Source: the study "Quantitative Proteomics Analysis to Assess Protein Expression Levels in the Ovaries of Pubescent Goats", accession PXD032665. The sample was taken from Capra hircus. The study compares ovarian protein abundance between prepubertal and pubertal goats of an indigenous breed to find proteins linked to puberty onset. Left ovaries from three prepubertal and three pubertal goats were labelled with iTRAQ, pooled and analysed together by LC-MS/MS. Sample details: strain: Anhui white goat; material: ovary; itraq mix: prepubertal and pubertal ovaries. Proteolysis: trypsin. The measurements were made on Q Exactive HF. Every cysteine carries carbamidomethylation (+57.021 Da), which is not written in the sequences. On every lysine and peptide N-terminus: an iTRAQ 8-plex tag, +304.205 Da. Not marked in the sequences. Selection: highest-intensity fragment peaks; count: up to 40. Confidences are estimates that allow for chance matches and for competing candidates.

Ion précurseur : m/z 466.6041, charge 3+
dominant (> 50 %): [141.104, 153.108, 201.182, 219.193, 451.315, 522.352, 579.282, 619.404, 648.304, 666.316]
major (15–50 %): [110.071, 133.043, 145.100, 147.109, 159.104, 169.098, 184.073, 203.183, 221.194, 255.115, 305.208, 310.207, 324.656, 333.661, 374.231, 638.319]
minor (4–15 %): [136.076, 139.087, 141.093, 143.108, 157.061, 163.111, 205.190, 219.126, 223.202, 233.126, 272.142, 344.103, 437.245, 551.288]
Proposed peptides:
  CNSLPAK [95%]
Mods: only the fixed ones; Molecular formula: C46[13C]14H104N16[15N]2O17S; Monoisotopic mass: 1396.7958 Da; Intensity explained: 47%; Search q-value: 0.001
Marked peaks: y1 +K 451.32, y2 +A 522.35, y3 +P 619.40, y3++ 310.21, b2 +CN 579.28, b3 +S 666.32, b3-H2O 648.30, a1 437.25, a2 551.29, a3 638.32, internal-PA 169.10, C(cam) immonium 133.04, cleaved tag 305.21